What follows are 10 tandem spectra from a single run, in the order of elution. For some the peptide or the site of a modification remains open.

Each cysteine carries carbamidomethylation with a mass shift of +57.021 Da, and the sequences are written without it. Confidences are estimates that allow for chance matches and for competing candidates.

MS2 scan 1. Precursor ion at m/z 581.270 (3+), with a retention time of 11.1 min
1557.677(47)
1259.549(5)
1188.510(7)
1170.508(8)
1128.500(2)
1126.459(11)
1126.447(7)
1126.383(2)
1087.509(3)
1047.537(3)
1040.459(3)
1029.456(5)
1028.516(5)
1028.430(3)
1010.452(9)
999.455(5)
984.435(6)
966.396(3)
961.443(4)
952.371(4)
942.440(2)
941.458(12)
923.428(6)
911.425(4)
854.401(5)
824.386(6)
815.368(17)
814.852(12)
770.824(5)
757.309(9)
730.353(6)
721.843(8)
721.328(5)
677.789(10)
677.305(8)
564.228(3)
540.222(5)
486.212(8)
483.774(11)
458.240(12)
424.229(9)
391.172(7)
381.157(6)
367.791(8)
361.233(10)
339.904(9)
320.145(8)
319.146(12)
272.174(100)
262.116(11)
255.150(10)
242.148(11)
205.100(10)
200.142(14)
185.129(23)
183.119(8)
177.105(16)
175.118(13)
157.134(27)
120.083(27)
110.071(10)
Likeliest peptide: LAGFNLSSSSHTST[Phospho]PR
Conf.: tentative, 60%
Alternatives: LAGFNLSSSSHTS[Phospho]TPR - doubtful, 25%; LAGFNLSSSS[Phospho]HTSTPR - doubtful, 5%
Fragment assignments (best match): {"272.174": "y2+", "1557.677": "y14+", "120.083": "immonium F", "157.134": "a2+", "185.129": "b2+", "175.118": "y1+", "814.852": "y15++", "941.458": "y9-H3PO4+", "242.148": "b3+", "262.116": "internal-FN", "110.071": "immonium H", "255.150": "y2-NH3+", "677.305": "y12++", "1126.447": "y10+", "730.353": "y14-H3PO4++", "381.157": "y6-NH3++", "540.222": "y4+", "770.824": "y14-NH3++", "854.401": "y8-H3PO4+", "952.371": "y8+"}

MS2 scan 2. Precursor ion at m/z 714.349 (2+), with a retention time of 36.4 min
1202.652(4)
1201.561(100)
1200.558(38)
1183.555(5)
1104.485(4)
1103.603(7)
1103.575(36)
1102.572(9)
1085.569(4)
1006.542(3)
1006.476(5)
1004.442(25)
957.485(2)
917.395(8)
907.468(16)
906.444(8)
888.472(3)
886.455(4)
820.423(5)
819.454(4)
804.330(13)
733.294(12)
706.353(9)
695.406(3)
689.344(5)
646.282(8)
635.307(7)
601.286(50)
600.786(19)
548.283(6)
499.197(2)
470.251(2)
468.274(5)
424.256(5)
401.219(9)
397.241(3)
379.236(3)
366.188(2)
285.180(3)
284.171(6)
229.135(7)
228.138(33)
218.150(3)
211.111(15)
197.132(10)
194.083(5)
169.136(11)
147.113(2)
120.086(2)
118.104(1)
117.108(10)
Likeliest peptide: VQPVSLASFNS[Phospho]AK
Conf.: confident, 99%
Intensity explained: 40% | Cleavages seen: 8 of 12 | Order taken from the database: V1-Q2, P3-V4, S8-F9, N10-S11
Fragment assignments: {"1200.558": "y11+", "228.138": "b2+", "1004.442": "y9+", "600.786": "y11++", "211.111": "b2-NH3+", "804.330": "y7+", "733.294": "y6+", "706.353": "y7-H3PO4+", "1102.572": "y11-H3PO4+", "401.219": "y4-H3PO4+", "917.395": "y8+", "635.307": "y6-H3PO4+", "548.283": "y5-H3PO4+", "1183.555": "y11-NH3+", "424.256": "b4+", "695.406": "b7+", "397.241": "internal-PVSL", "218.150": "y2+", "499.197": "y4+", "147.113": "y1+"}

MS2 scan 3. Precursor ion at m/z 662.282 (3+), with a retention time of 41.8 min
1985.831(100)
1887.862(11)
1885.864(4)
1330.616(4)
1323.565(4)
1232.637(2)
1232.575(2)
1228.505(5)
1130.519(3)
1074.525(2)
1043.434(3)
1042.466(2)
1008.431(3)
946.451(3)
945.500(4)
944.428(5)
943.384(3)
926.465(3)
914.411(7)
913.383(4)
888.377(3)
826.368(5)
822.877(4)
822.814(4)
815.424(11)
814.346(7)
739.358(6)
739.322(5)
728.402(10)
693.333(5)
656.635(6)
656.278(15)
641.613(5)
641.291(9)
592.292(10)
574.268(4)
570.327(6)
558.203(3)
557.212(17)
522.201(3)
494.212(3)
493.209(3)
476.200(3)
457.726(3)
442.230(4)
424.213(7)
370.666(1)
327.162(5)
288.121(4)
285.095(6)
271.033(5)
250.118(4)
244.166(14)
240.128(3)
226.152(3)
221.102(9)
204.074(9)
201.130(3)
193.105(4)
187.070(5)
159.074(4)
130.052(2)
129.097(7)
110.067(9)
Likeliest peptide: HM[Oxidation]TNGVTGEESSAKES[Phospho]PK
Conf.: confident, 98%
Intensity explained: 30% | Cleavages seen: 7 of 17 | Order taken from the database: H1-G5, E10-S11, S12-S16, P17-K18
Fragment assignments: {"557.212": "b5+", "656.278": "b6+", "244.166": "y2+", "815.424": "y8-H3PO4+", "728.402": "y7-H3PO4+", "221.102": "b2-CH4SO+", "814.346": "b8+", "570.327": "y5-H3PO4+", "739.322": "b7-H2O+", "826.368": "y7+", "1228.505": "y11+", "693.333": "b7-CH4SO+", "288.121": "internal-TGE", "442.230": "y4-H3PO4+", "522.201": "y4-H2O+", "1130.519": "y11-H3PO4+", "943.384": "b9+", "1008.431": "b10-CH4SO+"}

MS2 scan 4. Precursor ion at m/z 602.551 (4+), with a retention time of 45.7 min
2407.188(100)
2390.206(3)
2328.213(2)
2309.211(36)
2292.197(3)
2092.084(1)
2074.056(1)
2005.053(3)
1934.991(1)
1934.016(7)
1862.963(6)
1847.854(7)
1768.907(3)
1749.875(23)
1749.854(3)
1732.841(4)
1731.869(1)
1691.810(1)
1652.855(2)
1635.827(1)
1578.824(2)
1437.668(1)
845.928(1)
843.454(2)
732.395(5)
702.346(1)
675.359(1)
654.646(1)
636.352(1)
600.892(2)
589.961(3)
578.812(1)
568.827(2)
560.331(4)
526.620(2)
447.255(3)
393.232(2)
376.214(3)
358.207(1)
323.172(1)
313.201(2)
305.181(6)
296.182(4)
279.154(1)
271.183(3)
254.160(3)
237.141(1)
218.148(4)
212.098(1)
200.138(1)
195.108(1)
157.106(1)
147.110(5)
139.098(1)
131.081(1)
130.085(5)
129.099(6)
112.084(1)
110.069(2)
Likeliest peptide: RRPPPQQHRPS[Phospho]GGGSGDLAASAK
Conf.: tentative, 50%
Alternatives: RRPPPQQHRPSGGGS[Phospho]GDLAASAK - tentative, 40%
Fragment assignments (best match): {"1934.016": "b19-H3PO4+", "1847.854": "b17+", "1862.963": "b18-H3PO4+", "305.181": "y3+", "130.085": "y1-NH3+", "147.110": "y1+", "732.395": "y8+", "560.331": "y6+", "296.182": "b2-NH3+", "1732.841": "b16+", "218.148": "y2+", "1749.854": "b17-H3PO4+", "2005.053": "b20-H3PO4+", "447.255": "y5+", "376.214": "y4+", "254.160": "b4++", "393.232": "b3-NH3+", "110.069": "immonium H", "843.454": "b7-NH3+", "358.207": "y4-H2O+", "675.359": "y7+", "200.138": "y2-H2O+", "2092.084": "b21-H3PO4+", "323.172": "internal-PPQ", "157.106": "b2++"}

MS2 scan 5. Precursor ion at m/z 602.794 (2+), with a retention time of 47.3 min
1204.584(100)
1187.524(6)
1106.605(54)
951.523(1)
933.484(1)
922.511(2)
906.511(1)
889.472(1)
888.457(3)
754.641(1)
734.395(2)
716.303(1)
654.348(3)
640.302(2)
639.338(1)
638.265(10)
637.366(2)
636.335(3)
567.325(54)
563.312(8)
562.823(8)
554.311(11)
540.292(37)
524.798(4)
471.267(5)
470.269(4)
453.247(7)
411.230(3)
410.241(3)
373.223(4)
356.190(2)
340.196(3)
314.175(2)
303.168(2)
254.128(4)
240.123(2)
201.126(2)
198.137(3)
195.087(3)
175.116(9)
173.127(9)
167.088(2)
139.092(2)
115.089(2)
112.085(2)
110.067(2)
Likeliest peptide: SINRS[Phospho]PPPTR
Conf.: confident, 99%
Intensity explained: 64% | Cleavages seen: 6 of 9 | Order taken from the database: S1-I2, N3-R4, P8-T9
Fragment assignments: {"1204.584": "parent+", "567.325": "y5+", "540.292": "b5-H3PO4+", "638.265": "b5+", "173.127": "a2+", "175.116": "y1+", "453.247": "y4-NH3+", "471.267": "b4+", "470.269": "y4+", "373.223": "y3+", "636.335": "y6-H3PO4+", "356.190": "y3-NH3+", "201.126": "b2+", "734.395": "b7-H3PO4+", "716.303": "y6-H2O+"}

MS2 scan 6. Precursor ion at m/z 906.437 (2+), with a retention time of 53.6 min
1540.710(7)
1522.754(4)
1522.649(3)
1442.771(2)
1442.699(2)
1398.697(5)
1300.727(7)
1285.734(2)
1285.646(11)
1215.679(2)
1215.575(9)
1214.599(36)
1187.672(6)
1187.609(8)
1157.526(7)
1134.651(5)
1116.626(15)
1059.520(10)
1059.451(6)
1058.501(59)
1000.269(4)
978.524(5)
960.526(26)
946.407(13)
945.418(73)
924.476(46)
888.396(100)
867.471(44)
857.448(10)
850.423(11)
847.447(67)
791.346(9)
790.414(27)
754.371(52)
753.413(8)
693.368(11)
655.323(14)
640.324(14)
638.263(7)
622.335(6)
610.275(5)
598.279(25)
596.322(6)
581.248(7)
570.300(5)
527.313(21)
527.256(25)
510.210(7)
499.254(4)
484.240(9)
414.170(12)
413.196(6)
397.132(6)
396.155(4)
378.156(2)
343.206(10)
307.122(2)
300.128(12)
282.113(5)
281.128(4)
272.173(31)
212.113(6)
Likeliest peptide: NPSDLAGVLGPPS[Phospho]PSAPR
Conf.: tentative, 60%
Alternatives: NPSDLAGVLGPPSPS[Phospho]APR - doubtful, 35%
Fragment assignments (best match): {"888.396": "y8+", "945.418": "y9+", "847.447": "y9-H3PO4+", "1058.501": "y10+", "754.371": "b8+", "924.476": "b10+", "867.471": "b9+", "1214.599": "y12+", "272.173": "y2+", "790.414": "y8-H3PO4+", "960.526": "y10-H3PO4+", "598.279": "b6+", "527.256": "b5+", "1116.626": "y12-H3PO4+", "414.170": "b4+", "1285.646": "y13+", "850.423": "b9-NH3+", "693.368": "y7-H3PO4+", "343.206": "y3+", "857.448": "parent-H3PO4++", "484.240": "internal-PSDLA", "791.346": "y7+", "1187.609": "b13-H3PO4+", "1540.710": "b16+", "510.210": "b5-NH3+", "581.248": "b6-NH3+", "1300.727": "y14-H3PO4+", "596.322": "y6-H3PO4+", "1187.672": "y13-H3PO4+", "397.132": "b4-NH3+", "1398.697": "y14+", "282.113": "b3-NH3+", "281.128": "b3-H2O+", "396.155": "b4-H2O+", "499.254": "a5+", "1442.699": "b16-H3PO4+"}

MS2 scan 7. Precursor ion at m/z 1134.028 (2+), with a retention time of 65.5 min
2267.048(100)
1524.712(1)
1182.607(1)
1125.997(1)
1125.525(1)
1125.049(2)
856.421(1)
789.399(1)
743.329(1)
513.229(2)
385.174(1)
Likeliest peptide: DPTAQTEIDNFM[Oxidation]VQQLDGTK
Conf.: tentative, 45%
Alternatives: DPTAQTELDNFM[Oxidation]VQQLDGTK - tentative, 45%
Fragment assignments (best match): {"2267.048": "parent+", "513.229": "b5+", "1125.525": "parent-NH3++", "789.399": "y7+", "743.329": "b7+", "385.174": "b4+", "1524.712": "y13+", "856.421": "b8+"}

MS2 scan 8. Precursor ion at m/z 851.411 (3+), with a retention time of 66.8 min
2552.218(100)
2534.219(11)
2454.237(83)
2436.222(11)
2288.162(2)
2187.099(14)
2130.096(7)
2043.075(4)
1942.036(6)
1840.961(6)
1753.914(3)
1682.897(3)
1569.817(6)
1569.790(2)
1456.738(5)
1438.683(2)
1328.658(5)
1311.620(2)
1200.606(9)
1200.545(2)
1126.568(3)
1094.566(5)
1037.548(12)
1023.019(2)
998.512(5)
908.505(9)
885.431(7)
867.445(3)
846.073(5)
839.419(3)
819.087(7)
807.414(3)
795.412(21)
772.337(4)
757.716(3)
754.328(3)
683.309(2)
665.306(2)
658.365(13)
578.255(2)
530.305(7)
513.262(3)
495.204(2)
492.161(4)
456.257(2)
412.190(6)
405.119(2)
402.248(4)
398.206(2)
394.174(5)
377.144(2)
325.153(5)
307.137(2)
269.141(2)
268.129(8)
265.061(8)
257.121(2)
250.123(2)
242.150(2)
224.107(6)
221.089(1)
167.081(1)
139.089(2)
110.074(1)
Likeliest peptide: S[Phospho]PTGSTTSALLQQYELHQQQVR
Conf.: confident, 99%
Intensity explained: 60% | Cleavages seen: 18 of 21 | Order taken from the database: S1-P2, Q20-R22
Fragment assignments: {"2552.218": "parent+", "795.412": "y6+", "2187.099": "y19+", "658.365": "y5+", "1037.548": "y8+", "908.505": "y7+", "1200.606": "y9+", "265.061": "b2+", "268.129": "b3-H3PO4+", "530.305": "y4+", "885.431": "b10-H3PO4+", "2130.096": "y18+", "1942.036": "y16+", "1840.961": "y15+", "412.190": "b5-H3PO4+", "1569.817": "y12+", "1456.738": "y11+", "325.153": "b4-H3PO4+", "1328.658": "y10+", "998.512": "b11-H3PO4+", "2043.075": "y17+", "402.248": "y3+", "772.337": "b9-H3PO4+", "1753.914": "y14+", "1126.568": "b12-H3PO4+", "1682.897": "y13+", "405.119": "b4-H2O+", "2288.162": "y20+", "1311.620": "y10-NH3+", "110.074": "immonium H", "167.081": "b2-H3PO4+"}

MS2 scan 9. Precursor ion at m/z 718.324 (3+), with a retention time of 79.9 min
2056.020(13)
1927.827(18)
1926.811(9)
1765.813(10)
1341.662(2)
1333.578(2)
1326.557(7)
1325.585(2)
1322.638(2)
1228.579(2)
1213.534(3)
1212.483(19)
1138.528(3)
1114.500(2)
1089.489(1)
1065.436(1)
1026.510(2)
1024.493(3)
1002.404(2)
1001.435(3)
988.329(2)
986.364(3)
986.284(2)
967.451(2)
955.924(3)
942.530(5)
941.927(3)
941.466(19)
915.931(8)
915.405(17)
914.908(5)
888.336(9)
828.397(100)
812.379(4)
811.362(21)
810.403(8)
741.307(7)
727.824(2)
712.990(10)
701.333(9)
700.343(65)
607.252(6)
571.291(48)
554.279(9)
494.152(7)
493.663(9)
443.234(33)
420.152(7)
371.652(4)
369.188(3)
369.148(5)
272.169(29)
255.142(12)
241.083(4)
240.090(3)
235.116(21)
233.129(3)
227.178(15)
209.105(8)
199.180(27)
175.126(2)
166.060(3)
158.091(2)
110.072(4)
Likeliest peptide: ILPHAHS[Phospho]DNM[Oxidation]IQEQGNPR
Conf.: fairly confident, 90%
Intensity explained: 69% | Cleavages seen: 8 of 17 | Order taken from the database: P3-N9, G15-N16, P17-R18
Fragment assignments: {"828.397": "y7+", "700.343": "y6+", "571.291": "y5+", "443.234": "y4+", "272.169": "y2+", "199.180": "a2+", "811.362": "y7-NH3+", "235.116": "internal-PH", "1212.483": "b10+", "941.466": "y8+", "1927.827": "y16+ iso1", "227.178": "b2+", "255.142": "y2-NH3+", "554.279": "y5-NH3+", "1926.811": "y16+", "914.908": "y16-H3PO4++", "110.072": "immonium H", "369.188": "y3-NH3+", "1114.500": "b10-H3PO4+", "158.091": "y1-NH3+", "1325.585": "b11+", "1065.436": "b9+"}

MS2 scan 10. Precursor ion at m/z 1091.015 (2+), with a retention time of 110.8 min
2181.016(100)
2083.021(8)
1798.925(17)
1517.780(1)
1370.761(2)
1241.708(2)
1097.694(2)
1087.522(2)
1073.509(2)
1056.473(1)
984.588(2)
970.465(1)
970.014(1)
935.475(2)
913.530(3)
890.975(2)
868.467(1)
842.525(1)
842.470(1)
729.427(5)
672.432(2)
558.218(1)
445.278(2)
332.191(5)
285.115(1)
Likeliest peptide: S[Phospho]GSAPPSM[Oxidation]EGSLAALGNLIGQK
Conf.: tentative, 60%
Alternatives: SGS[Phospho]APPSM[Oxidation]EGSLAALGNLIGQK - tentative, 40%
Fragment assignments (best match): {"2181.016": "parent+", "1798.925": "y18+", "332.191": "y3+", "729.427": "y7+", "913.530": "y9+", "1241.708": "y13+", "984.588": "y10+", "890.975": "y18-H2O++", "935.475": "y19++", "1370.761": "y14+", "445.278": "y4+", "970.014": "y20-H2O++", "842.525": "y8+", "285.115": "b4-H3PO4+", "558.218": "internal-PPSM[Oxidation]E", "1517.780": "y15+"}

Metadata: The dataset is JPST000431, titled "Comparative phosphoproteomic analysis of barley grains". The study asks how abscisic acid signalling through protein phosphorylation changes during after-ripening, when barley seed dormancy is lost. Phosphoproteomes of embryos from barley grains were compared. The sample: organism: Hordeum vulgare; material: seed embryo; extract: phosphopeptide enrichment (HAMMOC). For digestion, trypsin was used. Tandem mass spectra were obtained on TripleTOF 5600.